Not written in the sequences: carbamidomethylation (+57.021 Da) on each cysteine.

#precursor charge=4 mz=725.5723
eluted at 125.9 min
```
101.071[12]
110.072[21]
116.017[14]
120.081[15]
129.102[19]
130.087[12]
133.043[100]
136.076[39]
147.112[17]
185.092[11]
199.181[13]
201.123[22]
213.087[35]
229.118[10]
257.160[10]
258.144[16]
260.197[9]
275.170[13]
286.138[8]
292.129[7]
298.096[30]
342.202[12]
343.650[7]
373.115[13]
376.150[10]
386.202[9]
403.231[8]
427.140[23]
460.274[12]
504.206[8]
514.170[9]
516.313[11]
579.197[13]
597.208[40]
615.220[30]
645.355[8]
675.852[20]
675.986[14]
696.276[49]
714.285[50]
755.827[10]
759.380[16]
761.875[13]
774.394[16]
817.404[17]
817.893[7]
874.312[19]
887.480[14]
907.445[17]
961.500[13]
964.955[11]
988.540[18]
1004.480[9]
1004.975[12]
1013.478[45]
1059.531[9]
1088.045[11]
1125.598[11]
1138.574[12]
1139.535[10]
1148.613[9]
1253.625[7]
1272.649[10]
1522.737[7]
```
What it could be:
1. CHESTVCPDYQSYFHTIEELQQK (near certain)
Modified residues: only the fixed ones | Formula: C125H183N33O43S2 | Bond coverage: 19 of 22 | Protein match: Keratin, type I cuticular Ha8 (KRT38, O76015) | Residues: 142-164 | Organism: Homo sapiens | Order taken from the database: C1-H2, Y10-Q11, S12-Y13
Peaks accounted for:
* 147.112 = y1
* 275.170 = y2
* 403.231 = y3
* 516.313 = y4
* 645.355 = y5
* 774.394 = y6
* 887.480 = y7
* 988.540 = y8
* 1125.598 = y9
* 1272.649 = y10
* 1522.737 = y12
* 761.875 = y12²⁺
* 907.445 = y14²⁺
* 964.955 = y15²⁺
* 1013.478 = y16²⁺
* 675.986 = y16³⁺
* 298.096 = b2
* 427.140 = b3
* 514.170 = b4
* 615.220 = b5
* 714.285 = b6
* 874.312 = b7
* 129.102 = y1-H2O
* 130.087 = y1-NH3
* 257.160 = y2-H2O
* 258.144 = y2-NH3
* 386.202 = y3-NH3
* 817.404 = y13-NH3²⁺
* 1004.480 = y16-H2O²⁺
* 1004.975 = y16-NH3²⁺
* 597.208 = b5-H2O
* 696.276 = b6-H2O
* 133.043 = a1
* 185.092 = int PD-CO
* 201.123 = int TV
* 213.087 = int PD
* 292.129 = int YQ
* 373.115 = int CPD
* 376.150 = int PDY
* 504.206 = int PDYQ
* 101.071 = Q immonium
* 110.072 = H immonium
* 120.081 = F immonium
* 136.076 = Y immonium

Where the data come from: The sample was taken from Homo sapiens. Conditions of this sample: material: tumor tissue; clinical group: adamantinomatous craniopharyngioma. Protein digestion was performed with trypsin. Acquisition: HCD on Q Exactive Plus.